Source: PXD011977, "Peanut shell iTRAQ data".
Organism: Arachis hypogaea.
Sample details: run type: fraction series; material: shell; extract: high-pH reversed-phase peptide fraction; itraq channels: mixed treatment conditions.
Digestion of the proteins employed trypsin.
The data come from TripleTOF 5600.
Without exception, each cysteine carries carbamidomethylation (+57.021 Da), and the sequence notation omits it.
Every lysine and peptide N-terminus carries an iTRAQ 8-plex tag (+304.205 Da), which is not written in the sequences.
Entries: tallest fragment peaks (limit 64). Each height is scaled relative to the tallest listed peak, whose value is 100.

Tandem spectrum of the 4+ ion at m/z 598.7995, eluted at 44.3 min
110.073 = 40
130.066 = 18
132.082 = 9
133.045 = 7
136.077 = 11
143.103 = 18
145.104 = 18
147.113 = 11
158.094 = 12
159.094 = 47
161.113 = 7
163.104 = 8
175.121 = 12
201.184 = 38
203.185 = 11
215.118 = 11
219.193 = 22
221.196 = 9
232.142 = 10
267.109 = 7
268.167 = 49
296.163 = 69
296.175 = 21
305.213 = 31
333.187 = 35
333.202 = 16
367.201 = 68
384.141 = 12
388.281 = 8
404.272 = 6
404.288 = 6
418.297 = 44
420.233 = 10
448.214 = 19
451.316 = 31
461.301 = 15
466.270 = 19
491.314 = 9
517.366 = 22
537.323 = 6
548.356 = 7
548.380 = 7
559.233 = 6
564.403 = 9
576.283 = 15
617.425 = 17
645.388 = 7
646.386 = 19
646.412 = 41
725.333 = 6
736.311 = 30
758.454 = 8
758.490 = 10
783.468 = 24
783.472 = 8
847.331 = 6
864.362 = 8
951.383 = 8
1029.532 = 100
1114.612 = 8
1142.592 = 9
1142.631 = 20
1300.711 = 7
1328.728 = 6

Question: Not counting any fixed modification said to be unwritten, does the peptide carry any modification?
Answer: None.

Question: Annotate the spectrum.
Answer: 175.121 [y1] | 232.142 [y2] | 333.187 [y3] | 448.214 [y4] | 576.283 [y5] | 736.311 [y6] | 864.362 [y7] | 951.383 [y8] | 418.297 [b1] | 517.366 [b2] | 646.412 [b3] | 783.468 [b4] | 1029.532 [b6] | 1142.631 [b7] | 158.094 [y1-NH3] | 847.331 [y7-NH3] | 267.109 [internal-EH] | 110.073 [H immonium] | 159.094 [W immonium] | 305.213 [intact tag]

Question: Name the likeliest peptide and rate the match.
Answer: IVEHMDLWLSQCQDTGR
Est. probability: 99%

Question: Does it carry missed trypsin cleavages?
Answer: No, none.

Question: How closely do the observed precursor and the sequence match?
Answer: Taking 598.7977 as the calculated m/z, the error equals +3.0 ppm.

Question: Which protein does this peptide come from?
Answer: Serine protease (Ahy_B09g099666, A0A444XVD8), residues 512 to 528; the same sequence is also encoded elsewhere (other genes: 2).